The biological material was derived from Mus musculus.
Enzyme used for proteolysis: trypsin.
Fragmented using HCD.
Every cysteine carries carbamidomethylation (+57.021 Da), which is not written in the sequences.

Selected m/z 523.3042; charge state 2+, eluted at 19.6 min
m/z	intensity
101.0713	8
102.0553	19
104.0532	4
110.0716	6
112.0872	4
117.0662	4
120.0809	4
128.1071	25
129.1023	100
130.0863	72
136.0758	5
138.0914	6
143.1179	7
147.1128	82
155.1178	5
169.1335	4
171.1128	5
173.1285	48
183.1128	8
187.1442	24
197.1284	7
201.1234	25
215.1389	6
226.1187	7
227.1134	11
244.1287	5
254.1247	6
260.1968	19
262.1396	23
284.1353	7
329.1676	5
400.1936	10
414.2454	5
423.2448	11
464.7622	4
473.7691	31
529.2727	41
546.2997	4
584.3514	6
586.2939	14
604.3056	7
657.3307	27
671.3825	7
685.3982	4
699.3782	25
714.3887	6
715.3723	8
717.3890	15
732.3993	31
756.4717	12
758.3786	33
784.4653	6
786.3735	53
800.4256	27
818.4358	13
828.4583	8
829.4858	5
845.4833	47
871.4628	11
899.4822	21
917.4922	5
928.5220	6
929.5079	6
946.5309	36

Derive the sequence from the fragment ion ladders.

The precursor appears at m/z 523.3042 with charge 2+; its neutral mass is 1044.594 Da.

The y ladder begins at 19.018 (water plus a proton) and is read from the C-terminus:
y1 147.1128: +128.0950 = K
y2 262.1396: +115.0268 = D
y(n) 732.3993: +470.2597 = a stretch of undetermined residues
y(n) 845.4833: +113.0840 = L/I
y(n) 946.5309: +101.0476 = T
Gap between the last y ion and the whole peptide (MH+): 99.07 = V

b ions: N-terminus first, starting mass one proton (1.007):
b2 201.1234: +200.1161 = possibly L/I + S, or T + V
b(n) 584.3514: +383.2280 = a stretch of undetermined residues
b(n) 671.3825: +87.0311 = S
b(n) 784.4653: +113.0828 = L/I
End of the b ladder to MH+ - H2O: 243.13 = possibly D + K, or R + S

From b 584.3514, y 732.3993 and the neutral mass: 270.14 = possibly N + R

Putting the steps together: VTL[270.14 Da]SLDK. This is not a full sequence. Read L as L or I.

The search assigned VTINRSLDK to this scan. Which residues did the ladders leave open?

Gap 270.14 -> NR (270.144)
Calculated mass 1044.593 Da; observed 1044.594 Da.

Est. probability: 99%
Interpreted peaks:
y1 147.1128
y2 262.1396
y6 732.3993
y7 845.4833
y7^2 423.2448
y8 946.5309
y8^2 473.7691
b2 201.1234
b5 584.3514
b6 671.3825
b7 784.4653
y1-H2O 129.1023
y1-NH3 130.0863
y2-H2O 244.1287
y6-H2O 714.3887
y6-NH3 715.3723
y7-NH3 828.4583
y8-H2O 928.5220
y8-NH3 929.5079
y8-H2O^2 464.7622
b2-H2O 183.1128
a2 173.1285
a7 756.4717
internal-TI-CO 187.1442
internal-TI-H2O 197.1284
internal-TI 215.1389
imm R-NH3 112.0872